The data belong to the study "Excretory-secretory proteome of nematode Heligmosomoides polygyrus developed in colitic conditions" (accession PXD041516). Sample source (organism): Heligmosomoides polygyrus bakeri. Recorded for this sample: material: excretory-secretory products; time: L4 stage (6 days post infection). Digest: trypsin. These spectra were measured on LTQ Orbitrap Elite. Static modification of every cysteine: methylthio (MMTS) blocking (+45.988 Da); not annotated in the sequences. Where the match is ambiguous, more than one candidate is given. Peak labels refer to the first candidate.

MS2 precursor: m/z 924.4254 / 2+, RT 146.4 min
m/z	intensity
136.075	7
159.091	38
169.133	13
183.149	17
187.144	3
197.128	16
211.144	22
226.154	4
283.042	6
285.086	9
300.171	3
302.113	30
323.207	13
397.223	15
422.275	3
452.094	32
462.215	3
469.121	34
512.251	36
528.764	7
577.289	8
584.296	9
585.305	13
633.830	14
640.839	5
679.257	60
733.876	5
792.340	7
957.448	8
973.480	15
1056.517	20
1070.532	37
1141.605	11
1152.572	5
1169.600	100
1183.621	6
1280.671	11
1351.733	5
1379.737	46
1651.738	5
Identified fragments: y2+ +DC 283.042, y3+ +W 469.121, y5+ +PI 679.257, y6+ +L 792.340, y13+ 1651.738, b2+ +VP 197.128, b4+ +PK 422.275, b9+ 1056.517, b9++ 528.764, b10+ +L 1169.600, b10++ 585.305, b11++ +P 633.830, b12+ +I 1379.737, b10-NH3+ 1152.572, a2+ 169.133, a10+ 1141.605, int(LP-CO) 183.149, int(LP) 211.144, int(PK) 226.154, int(IW) 300.171, int(WD) 302.113, int(PPK) 323.207, int(PIW) 397.223, int(PIWD) 512.251, imm(Y) 136.075, imm(W) 159.091
Possible identities:
* VPPKPENMYLPIWDC	99%
Mods: only the fixed ones; Elemental formula: C85H126N18O22S3; Monoisotopic mass: 1846.8456 Da; Error: -5.1 ppm; Bond coverage: 7 of 14; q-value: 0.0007; Protein match: Venom allergen/ancylostoma secreted protein-like 9 (G4XWX8); Neutral mass: 1846.836 Da; Peptide ends: one end was not made by the enzyme; Residues the ladder does not order: V1-P2, P3-K4, P5-Y9, D14-C15